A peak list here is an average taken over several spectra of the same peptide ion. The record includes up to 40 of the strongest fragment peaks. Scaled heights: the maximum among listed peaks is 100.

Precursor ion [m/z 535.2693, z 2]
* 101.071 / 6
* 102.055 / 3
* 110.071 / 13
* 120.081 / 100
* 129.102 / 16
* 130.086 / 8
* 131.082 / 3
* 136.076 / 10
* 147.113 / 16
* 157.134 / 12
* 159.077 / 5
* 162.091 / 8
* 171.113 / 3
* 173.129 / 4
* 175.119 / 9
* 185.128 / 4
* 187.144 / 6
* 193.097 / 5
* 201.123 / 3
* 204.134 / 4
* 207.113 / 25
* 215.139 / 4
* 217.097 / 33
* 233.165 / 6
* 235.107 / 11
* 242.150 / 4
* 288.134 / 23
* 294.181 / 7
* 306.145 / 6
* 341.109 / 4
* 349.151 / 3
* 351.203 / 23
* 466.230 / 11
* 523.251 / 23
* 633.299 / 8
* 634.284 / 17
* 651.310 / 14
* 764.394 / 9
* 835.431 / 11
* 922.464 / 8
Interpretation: FSAIQGN[Deamidated]GFK - high, 99%
PTMs: deamidation on N7 | Calculated monoisotopic mass: 1068.5240 Da | Source protein: Cold shock-like protein CspC (cspC, P0A9Y6) | Position in protein: 33-42 | Taxon: Escherichia coli | Order taken from the database: none
Annotated peaks:
147.113 y1
294.181 y2
351.203 y3
466.230 y4
523.251 y5
651.310 y6
764.394 y7
835.431 y8
922.464 y9
235.107 b2
306.145 b3
129.102 y1-H2O
130.086 y1-NH3
634.284 y6-NH3
217.097 b2-H2O
288.134 b3-H2O
207.113 a2
131.082 internal SA-CO
157.134 internal AI-CO
159.077 internal SA
185.128 internal AI
242.150 internal IQ
101.071 Imm-Q
120.081 Imm-F

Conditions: Organism of origin: Escherichia coli. Which fragmentation method? HCD.